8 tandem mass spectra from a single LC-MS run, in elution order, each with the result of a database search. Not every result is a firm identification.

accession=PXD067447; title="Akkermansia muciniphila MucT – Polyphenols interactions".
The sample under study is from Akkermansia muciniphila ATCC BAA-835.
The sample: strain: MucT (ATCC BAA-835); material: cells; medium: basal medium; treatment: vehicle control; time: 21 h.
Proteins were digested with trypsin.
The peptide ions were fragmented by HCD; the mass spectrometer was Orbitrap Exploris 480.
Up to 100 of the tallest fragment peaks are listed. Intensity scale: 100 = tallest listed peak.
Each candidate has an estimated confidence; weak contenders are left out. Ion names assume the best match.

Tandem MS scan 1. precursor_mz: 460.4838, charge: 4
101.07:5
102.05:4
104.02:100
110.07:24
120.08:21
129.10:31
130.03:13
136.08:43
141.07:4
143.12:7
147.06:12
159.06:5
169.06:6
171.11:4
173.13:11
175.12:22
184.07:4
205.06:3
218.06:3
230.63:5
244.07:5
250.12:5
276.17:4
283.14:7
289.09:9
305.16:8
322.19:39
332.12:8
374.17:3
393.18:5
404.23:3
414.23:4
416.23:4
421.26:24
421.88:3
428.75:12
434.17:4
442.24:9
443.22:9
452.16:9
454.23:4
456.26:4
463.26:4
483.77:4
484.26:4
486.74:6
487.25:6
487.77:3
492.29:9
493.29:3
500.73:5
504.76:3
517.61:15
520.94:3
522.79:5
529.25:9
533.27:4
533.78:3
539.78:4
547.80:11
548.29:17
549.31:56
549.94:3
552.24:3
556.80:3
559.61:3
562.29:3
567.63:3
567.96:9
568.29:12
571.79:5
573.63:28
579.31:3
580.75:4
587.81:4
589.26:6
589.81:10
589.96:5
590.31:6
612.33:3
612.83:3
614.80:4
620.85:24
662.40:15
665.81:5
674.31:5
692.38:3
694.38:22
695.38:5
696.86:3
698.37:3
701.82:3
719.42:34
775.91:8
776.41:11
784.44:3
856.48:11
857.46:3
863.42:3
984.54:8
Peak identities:
- imm Q, 101.07
- imm H, 110.07
- imm F, 120.08
- imm Y, 136.08
- int. GL-28, 143.12
- a1, 147.06
- int. GL, 171.11
- y1, 175.12
- int. FK, 276.17
- b2, 289.09
- y2-17, 305.16
- y2, 322.19
- b8^3+, 374.17
- b9^3+, 393.18
- y3-17, 404.23
- y3, 421.26
- y8^2+, 428.75
- b3, 452.16
- y12^3+, 463.26
- y9-17^2+, 484.26
- y4, 492.29
- y13^3+, 517.61
- y10-17^2+, 548.29
- y5, 549.31
- b8-17^2+, 552.24
- y10^2+, 556.80
- b9-17^2+, 580.75
- b9^2+, 589.26
- y11-17^2+, 612.33
- y11-17^2+ M+1, 612.83
- y11^2+, 620.85
- y6, 662.40
- b11-17^2+, 665.81
- b11^2+, 674.31
- y12^2+, 694.38
- y7, 719.42
- y13^2+, 775.91
- y13^2+ M+1, 776.41
- y8, 856.48
- y9, 984.54
Candidate sequences:
1. C[+71.0371]NYFKQQHGLGAVFR - 0.75
Neutral mass: 1837.906 Da

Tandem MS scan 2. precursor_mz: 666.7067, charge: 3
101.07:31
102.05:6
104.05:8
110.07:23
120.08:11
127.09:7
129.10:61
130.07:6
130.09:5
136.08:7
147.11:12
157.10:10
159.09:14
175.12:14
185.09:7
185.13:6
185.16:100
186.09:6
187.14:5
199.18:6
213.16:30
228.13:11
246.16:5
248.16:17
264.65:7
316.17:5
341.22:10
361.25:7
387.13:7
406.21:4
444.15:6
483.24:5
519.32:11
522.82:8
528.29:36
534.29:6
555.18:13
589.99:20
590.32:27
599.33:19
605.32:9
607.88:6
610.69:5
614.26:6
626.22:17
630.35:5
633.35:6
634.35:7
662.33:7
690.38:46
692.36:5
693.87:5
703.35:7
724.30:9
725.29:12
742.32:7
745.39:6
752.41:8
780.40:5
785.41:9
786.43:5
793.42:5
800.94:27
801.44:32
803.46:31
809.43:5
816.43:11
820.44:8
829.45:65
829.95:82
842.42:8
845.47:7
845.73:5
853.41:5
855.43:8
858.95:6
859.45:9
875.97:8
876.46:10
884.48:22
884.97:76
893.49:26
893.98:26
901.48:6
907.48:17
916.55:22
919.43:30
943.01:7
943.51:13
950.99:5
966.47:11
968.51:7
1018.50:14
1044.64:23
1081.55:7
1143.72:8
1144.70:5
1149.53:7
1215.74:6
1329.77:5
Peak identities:
- imm Q, 101.07
- y1-18, 129.10
- y1-17, 130.09
- y1, 147.11
- a2, 185.16
- int. QG, 186.09
- b2, 213.16
- int. VQ, 228.13
- y2, 248.16
- b3, 341.22
- y3, 361.25
- int. PC[+71.0371]D, 387.13
- int. GPC[+71.0371]D, 444.15
- y5, 519.32
- y10^2+, 522.82
- y12^2+, 607.88
- y6, 633.35
- y7, 690.38
- y14^2+, 752.41
- y8-17, 786.43
- y15^2+, 800.94
- y15^2+ M+1, 801.44
- y8, 803.46
- y16-18^2+, 820.44
- y16^2+, 829.45
- y16^2+ M+1, 829.95
- b17^2+, 875.97
- y17-18^2+, 884.48
- y17-17^2+, 884.97
- y17^2+, 893.49
- y9, 916.55
- y18^2+, 943.01
- y18^2+ M+1, 943.51
- y10, 1044.64
- y11, 1143.72
- y13, 1329.77
Candidate sequences:
1. LVQGPC[+71.0371]DAVKLLGNGTLTK - 0.90
Monoisotopic mass: 1997.0979 Da
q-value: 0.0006
Neutral mass: 1997.098 Da

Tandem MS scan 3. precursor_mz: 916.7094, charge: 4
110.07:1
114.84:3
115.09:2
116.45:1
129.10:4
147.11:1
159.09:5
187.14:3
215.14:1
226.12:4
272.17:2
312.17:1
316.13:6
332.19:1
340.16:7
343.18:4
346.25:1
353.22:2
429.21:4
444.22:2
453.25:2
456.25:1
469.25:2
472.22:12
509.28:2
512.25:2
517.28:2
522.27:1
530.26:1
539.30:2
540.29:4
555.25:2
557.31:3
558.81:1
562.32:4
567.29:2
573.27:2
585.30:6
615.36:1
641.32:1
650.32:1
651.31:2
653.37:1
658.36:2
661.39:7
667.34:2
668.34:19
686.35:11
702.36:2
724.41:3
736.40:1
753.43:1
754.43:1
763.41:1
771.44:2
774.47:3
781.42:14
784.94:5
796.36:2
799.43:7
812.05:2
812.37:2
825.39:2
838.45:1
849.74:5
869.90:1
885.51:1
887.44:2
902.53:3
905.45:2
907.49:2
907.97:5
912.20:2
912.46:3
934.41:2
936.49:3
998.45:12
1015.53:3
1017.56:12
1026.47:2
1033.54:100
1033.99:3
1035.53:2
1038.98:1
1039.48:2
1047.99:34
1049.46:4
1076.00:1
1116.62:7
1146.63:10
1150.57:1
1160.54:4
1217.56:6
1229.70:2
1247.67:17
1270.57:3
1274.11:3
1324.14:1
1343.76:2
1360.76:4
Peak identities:
- imm H, 110.07
- y1-18, 129.10
- y1, 147.11
- a2, 187.14
- b2, 215.14
- int. PQN, 340.16
- y3, 346.25
- int. QVPQ, 453.25
- y9^2+, 509.28
- y10^2+, 558.81
- y5, 562.32
- b6-17, 585.30
- y11^2+, 615.36
- y6, 661.39
- int. PQNLVD, 667.34
- int. PQNLVD M+1, 668.34
- y13^2+, 736.40
- y7, 774.47
- y14^2+, 784.94
- b15^2+, 796.36
- b22^3+, 812.05
- b23^3+, 849.74
- b16^2+, 869.90
- y8-17, 885.51
- y8, 902.53
- b9-18, 905.45
- p-17^4+, 912.20
- b17^2+, 934.41
- b18^2+, 998.45
- y9, 1017.56
- b19-18^2+, 1038.98
- b19-17^2+, 1039.48
- b19^2+, 1047.99
- y10, 1116.62
- b21^2+, 1160.54
- b22^2+, 1217.56
- b12, 1270.57
- b23^2+, 1274.11
- y12, 1343.76
Candidate sequences:
1. TLSSGRASYSMEPSHFEQVPQNLVDQIVSEKAK picked at isotope +1 - 0.99
Monoisotopic mass: 3661.8046 Da
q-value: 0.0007
Neutral mass: 3662.808 Da (M+1 peak)

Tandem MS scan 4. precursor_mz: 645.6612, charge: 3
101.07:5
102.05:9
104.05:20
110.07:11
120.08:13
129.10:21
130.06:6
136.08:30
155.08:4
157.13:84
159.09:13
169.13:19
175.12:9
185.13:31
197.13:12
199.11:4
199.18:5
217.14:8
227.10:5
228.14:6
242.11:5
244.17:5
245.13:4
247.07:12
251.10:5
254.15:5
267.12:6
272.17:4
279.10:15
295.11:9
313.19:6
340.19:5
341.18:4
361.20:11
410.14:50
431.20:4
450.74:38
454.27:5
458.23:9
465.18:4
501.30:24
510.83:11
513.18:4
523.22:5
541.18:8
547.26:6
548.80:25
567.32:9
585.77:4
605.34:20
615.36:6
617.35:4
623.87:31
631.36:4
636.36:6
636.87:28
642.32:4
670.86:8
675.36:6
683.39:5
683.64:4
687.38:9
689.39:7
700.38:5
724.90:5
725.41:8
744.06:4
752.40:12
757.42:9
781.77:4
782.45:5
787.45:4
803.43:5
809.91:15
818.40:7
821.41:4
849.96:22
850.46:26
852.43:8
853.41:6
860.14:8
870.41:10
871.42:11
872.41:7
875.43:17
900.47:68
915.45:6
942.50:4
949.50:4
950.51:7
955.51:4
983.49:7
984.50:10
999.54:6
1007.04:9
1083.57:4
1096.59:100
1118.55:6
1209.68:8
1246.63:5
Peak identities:
- imm Q, 101.07
- imm E, 102.05
- imm M, 104.05
- imm Y, 136.08
- a2, 157.13
- imm W, 159.09
- int. PV-28, 169.13
- y1, 175.12
- b2, 185.13
- int. PV, 197.13
- int. IM-28, 217.14
- int. IM, 245.13
- int. MD, 247.07
- int. DY-28, 251.10
- int. YM-28, 267.12
- int. DY, 279.10
- int. YM, 295.11
- y2, 361.20
- int. MDY, 410.14
- b4, 431.20
- y7^2+, 450.74
- int. IMDY, 523.22
- int. MDYM, 541.18
- y4, 547.26
- y9^2+, 548.80
- y10^2+, 605.34
- y11^2+, 670.86
- y5, 675.36
- y12^2+, 752.40
- y6, 803.43
- y13^2+, 809.91
- b15-18^2+, 871.42
- y14^2+, 875.43
- y7, 900.47
- y8, 999.54
- y9, 1096.59
- y10, 1209.68
Candidate sequences:
1. AIMDYMLPVPQKGEWR picked at isotope +1 - 0.99
Monoisotopic mass: 1932.9590 Da
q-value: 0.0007
Neutral mass: 1933.962 Da (M+1 peak)

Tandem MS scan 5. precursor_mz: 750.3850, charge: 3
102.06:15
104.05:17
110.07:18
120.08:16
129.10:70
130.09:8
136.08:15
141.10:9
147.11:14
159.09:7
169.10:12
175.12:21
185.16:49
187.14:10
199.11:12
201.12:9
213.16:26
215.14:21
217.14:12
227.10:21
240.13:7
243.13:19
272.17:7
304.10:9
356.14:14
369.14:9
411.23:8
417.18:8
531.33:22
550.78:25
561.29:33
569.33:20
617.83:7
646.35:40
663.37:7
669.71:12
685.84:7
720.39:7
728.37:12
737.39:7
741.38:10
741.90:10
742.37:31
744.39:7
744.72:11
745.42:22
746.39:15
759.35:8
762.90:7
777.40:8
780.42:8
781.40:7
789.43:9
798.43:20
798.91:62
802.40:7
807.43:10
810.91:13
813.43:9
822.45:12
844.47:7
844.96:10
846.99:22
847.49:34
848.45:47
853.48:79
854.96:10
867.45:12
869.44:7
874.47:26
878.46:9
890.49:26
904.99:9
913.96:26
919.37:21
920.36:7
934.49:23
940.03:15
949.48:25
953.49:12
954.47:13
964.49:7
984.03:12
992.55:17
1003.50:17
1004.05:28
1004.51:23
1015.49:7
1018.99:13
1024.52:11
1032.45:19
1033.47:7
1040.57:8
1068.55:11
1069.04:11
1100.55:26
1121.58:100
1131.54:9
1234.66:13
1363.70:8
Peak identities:
- imm E, 102.06
- imm M, 104.05
- imm Y, 136.08
- y1, 175.12
- a2, 185.16
- b2, 213.16
- int. ELPA, 411.23
- int. EC[+71.0371]I, 417.18
- y9^2+, 561.29
- y10^2+, 617.83
- y12^2+, 746.39
- y13^2+, 810.91
- y6, 822.45
- y14^2+, 867.45
- y7, 953.49
- y15^2+, 954.47
- b8, 1015.49
- y16^2+, 1018.99
- y8, 1024.52
- y9, 1121.58
- y10, 1234.66
- y11, 1363.70
Candidate sequences:
1. LVEC[+71.0371]IEQELPAMEQYVKR - 0.90
Monoisotopic mass: 2248.1232 Da
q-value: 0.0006
Neutral mass: 2248.133 Da

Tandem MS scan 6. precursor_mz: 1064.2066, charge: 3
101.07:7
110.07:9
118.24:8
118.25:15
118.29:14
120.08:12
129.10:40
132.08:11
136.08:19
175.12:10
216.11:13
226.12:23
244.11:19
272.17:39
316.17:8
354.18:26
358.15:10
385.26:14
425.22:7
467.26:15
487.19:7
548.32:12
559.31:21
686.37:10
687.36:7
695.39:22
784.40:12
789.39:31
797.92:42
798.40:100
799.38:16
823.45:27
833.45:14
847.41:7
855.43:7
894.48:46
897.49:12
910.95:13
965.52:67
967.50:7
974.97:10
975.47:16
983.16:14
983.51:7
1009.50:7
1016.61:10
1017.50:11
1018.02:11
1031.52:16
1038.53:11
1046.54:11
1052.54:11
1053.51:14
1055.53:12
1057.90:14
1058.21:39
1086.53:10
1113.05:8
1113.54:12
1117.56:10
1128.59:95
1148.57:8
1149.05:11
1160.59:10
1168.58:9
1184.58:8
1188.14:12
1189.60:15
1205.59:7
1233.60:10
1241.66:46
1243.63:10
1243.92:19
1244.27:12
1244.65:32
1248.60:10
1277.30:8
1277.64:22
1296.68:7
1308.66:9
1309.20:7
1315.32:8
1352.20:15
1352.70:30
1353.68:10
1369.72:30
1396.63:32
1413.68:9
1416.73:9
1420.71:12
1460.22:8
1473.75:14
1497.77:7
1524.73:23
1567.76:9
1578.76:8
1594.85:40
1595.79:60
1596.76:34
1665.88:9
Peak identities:
- imm Q, 101.07
- imm F, 120.08
- imm Y, 136.08
- y1, 175.12
- a2, 216.11
- int. PQ, 226.12
- b2, 244.11
- y2, 272.17
- int. PQQ, 354.18
- b3, 358.15
- y3, 385.26
- int. APQQ, 425.22
- int. PQQL, 467.26
- b4, 487.19
- y4, 548.32
- y5, 695.39
- b13-18^2+, 789.39
- y13^2+, 797.92
- b13^2+, 798.40
- y6, 823.45
- y14^2+, 833.45
- y7, 894.48
- y15^2+, 897.49
- b15^2+, 910.95
- y8, 965.52
- b16^2+, 974.97
- b16^2+ M+1, 975.47
- b17^2+, 1031.52
- y17^2+, 1052.54
- p-17^3+, 1058.21
- b18^2+, 1113.05
- b18^2+ M+1, 1113.54
- y9, 1128.59
- b19^2+, 1148.57
- y10, 1241.66
- y22^2+, 1352.20
- y11-17, 1352.70
- y11, 1369.72
- b11, 1396.63
- y23^2+, 1416.73
- y24^2+, 1473.75
- y12, 1497.77
- b12, 1524.73
- b13-17, 1578.76
- y13, 1594.85
- y14, 1665.88
Candidate sequences:
1. GWNESELNRFYKAPQQLYAAQFYIPR picked at isotope +1 - 0.99
Monoisotopic mass: 3188.5832 Da
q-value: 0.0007
Neutral mass: 3189.598 Da (M+1 peak)

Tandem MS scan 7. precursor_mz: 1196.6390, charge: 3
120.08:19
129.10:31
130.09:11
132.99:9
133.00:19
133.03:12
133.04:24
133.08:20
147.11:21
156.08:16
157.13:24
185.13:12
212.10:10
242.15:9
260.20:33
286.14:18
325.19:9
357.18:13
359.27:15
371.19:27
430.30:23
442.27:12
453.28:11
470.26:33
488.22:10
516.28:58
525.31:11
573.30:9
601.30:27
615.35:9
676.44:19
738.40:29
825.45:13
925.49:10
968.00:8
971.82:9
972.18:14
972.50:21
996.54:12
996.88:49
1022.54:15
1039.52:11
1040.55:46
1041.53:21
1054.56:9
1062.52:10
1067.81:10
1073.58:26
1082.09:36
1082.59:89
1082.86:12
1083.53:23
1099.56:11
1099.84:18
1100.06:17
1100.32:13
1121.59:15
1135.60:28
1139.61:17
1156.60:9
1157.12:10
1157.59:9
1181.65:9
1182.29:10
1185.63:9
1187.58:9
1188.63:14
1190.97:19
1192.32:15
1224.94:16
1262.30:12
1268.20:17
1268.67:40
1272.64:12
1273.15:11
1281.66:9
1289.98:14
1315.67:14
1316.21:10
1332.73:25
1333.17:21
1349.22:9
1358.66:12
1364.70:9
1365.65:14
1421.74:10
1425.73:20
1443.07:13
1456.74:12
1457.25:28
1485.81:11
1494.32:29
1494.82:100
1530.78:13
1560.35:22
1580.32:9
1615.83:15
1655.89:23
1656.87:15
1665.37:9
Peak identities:
- imm F, 120.08
- y1-18, 129.10
- y1-17, 130.09
- y1, 147.11
- a2, 157.13
- b2, 185.13
- b3, 242.15
- y2, 260.20
- int. GEV, 286.14
- int. LN[+0.9840]GA, 357.18
- y3, 359.27
- b4, 371.19
- y4, 430.30
- a5, 442.27
- int. PNLK, 453.28
- b5, 470.26
- a6, 573.30
- b6, 601.30
- y6, 676.44
- b9, 925.49
- b19^2+, 972.50
- y21-17^2+, 1073.58
- y21^2+, 1082.09
- y21^2+ M+1, 1082.59
- y22^2+, 1139.61
- p-17^3+, 1190.97
- b14, 1425.73
- b29^2+, 1456.74
- b29^2+ M+1, 1457.25
- y29-17^2+, 1485.81
- y29^2+, 1494.32
- y32-17^2+, 1665.37
Candidate sequences:
1. AIGEVMPNLKGSLN[+0.9840]GASFRVPTPTGSLTDFVAVLK - 0.90
Monoisotopic mass: 3586.9069 Da
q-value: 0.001
Neutral mass: 3586.895 Da

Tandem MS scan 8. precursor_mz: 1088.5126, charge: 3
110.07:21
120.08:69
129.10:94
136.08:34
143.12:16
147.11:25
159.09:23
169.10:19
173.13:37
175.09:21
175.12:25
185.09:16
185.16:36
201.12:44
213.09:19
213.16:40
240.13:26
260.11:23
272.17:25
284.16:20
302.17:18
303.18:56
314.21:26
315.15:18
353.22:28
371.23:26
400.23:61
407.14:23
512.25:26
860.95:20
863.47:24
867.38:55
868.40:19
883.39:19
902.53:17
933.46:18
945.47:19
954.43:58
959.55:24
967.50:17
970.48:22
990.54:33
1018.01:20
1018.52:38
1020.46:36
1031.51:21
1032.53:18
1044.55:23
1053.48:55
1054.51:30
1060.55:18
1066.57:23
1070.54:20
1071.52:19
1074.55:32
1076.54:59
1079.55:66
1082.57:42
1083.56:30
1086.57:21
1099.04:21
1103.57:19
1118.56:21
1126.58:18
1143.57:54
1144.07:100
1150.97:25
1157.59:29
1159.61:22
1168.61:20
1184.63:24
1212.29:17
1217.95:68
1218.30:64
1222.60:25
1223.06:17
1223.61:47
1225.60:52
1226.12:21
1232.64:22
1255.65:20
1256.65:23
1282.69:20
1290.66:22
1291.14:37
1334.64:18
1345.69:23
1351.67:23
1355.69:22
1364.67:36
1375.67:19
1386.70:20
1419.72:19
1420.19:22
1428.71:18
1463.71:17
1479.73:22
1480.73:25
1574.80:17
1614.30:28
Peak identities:
- imm F, 120.08
- y1-18, 129.10
- imm Y, 136.08
- y1, 147.11
- imm W, 159.09
- a2, 175.09
- b3, 260.11
- int. VSP, 284.16
- int. Q[+0.9840]KL, 371.23
- b4, 407.14
- y4, 512.25
- y15^2+, 860.95
- y7, 867.38
- b15-18^2+, 883.39
- y8, 954.43
- y17^2+, 1018.52
- b17^2+, 1020.46
- y9, 1053.48
- y11, 1223.61
- y21^2+, 1225.60
- y22^2+, 1291.14
- y12-17, 1334.64
- y12, 1351.67
- y23^2+, 1364.67
- y24-17^2+, 1420.19
- y24^2+, 1428.71
- y13, 1479.73
- y13 M+1, 1480.73
- y14-18, 1574.80
Candidate sequences:
1. AMGM[+15.9949]QFMDDAIWQ[+0.9840]KLQQGIVSPEEAYMK picked at isotope +1 - 0.55
2. AMGM[+15.9949]QFMDDAIWQKLQQGIVSPEEAYMK picked at isotope +2 - 0.25
Neutral mass: 3262.516 Da (M+1 peak)